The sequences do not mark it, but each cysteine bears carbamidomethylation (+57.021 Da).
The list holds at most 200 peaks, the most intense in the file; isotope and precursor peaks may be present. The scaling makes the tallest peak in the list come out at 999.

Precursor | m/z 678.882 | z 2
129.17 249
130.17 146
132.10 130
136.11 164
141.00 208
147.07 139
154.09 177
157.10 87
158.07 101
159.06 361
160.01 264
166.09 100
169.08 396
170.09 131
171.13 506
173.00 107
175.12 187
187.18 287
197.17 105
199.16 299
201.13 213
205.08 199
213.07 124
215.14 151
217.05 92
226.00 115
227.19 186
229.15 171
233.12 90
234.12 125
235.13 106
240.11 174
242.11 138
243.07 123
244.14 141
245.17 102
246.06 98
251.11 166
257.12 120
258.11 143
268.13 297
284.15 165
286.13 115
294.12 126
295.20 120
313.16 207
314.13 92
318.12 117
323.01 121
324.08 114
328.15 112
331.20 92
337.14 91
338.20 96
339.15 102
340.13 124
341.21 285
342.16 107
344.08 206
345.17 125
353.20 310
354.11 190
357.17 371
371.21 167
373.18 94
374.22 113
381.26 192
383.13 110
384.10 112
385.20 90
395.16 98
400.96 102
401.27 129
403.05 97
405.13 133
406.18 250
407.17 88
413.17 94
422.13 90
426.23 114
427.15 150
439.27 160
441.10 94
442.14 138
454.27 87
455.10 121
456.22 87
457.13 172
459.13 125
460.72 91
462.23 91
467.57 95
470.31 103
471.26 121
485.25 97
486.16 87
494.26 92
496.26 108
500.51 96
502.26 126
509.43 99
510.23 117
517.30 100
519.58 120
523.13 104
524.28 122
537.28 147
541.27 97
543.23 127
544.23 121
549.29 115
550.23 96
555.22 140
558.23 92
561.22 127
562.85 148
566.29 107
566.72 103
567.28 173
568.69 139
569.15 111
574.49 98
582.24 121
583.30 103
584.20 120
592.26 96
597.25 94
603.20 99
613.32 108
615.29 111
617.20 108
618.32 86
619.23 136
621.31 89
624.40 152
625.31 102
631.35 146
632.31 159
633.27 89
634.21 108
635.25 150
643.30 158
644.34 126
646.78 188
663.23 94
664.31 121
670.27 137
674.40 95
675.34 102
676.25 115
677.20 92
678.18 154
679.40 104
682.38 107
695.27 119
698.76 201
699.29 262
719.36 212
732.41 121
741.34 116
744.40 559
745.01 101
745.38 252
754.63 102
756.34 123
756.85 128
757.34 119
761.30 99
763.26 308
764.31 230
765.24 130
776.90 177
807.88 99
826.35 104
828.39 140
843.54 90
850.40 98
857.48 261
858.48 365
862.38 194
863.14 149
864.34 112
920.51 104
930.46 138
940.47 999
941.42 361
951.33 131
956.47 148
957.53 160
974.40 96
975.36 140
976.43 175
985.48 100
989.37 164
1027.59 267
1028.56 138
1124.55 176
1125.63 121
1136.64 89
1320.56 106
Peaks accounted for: 147.07 (y1) | 205.08 (a2) | 215.14 (b2-H2O) | 233.12 (b2) | 383.13 (b4-H2O) | 401.27 (b4) | 502.26 (y4) | 631.35 (y5) | 744.40 (y6) | 857.48 (y7) | 956.47 (y8) | 1027.59 (y9) | 1028.56 (y9 13C) | 1124.55 (y10) | 1125.63 (y10 13C)
Suggested sequence: MTPAVLIENLQK
Certainty: high
Next best: n/a
PTMs: none
Molecular formula: C60H105N15O18S
Backbone bonds with an ion: 8 of 11
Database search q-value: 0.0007
Protein match: Daunorubicin resistance ABC transporter ATPase subunit (Tery_4160, Q10X58)
Location: 1-12
Protein's organism: Trichodesmium erythraeum
Order not fixed by the main ion series: M1-T2, N9-Q11

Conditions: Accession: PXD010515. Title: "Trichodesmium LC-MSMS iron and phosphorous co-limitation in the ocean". Biological source: Trichodesmium erythraeum IMS101. Sample conditions: strain: IMS101. The digestion used trypsin. Acquired on Orbitrap Fusion. Low-resolution MS/MS; allow 0.5 m/z on fragment masses.